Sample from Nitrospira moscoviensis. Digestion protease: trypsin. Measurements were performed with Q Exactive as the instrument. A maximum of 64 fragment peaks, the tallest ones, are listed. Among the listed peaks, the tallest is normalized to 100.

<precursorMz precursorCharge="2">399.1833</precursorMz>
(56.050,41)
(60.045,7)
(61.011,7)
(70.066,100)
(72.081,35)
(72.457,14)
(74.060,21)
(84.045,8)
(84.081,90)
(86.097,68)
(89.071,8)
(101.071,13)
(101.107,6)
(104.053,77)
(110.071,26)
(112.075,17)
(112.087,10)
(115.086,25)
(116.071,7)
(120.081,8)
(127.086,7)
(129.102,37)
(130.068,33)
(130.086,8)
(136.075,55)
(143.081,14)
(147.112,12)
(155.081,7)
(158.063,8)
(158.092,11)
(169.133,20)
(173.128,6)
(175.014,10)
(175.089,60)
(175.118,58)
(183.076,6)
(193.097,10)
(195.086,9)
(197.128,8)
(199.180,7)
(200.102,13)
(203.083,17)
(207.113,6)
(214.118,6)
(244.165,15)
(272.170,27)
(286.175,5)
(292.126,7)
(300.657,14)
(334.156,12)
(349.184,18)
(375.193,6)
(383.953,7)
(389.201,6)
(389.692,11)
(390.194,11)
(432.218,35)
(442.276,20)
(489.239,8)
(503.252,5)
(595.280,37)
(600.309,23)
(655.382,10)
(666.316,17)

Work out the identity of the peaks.
Imm-E-H2O (84.05) | Imm-M (104.05) | Imm-R-NH3 (112.09) | Imm-Y (136.08) | y1-NH3 (158.09) | a2 (175.09) | y1 (175.12) | b2 (203.08) | int AYG (292.13) | y3 (375.19) | y4 (432.22) | y5 (595.28) | y6 (666.32)

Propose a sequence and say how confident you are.
MAYGAER, probability 0.98

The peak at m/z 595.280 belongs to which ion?
It is y5 at m/z 595.280: the last 5 residues (YGAER), charge 1+.

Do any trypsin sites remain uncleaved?
Count: 0.

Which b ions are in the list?
b2.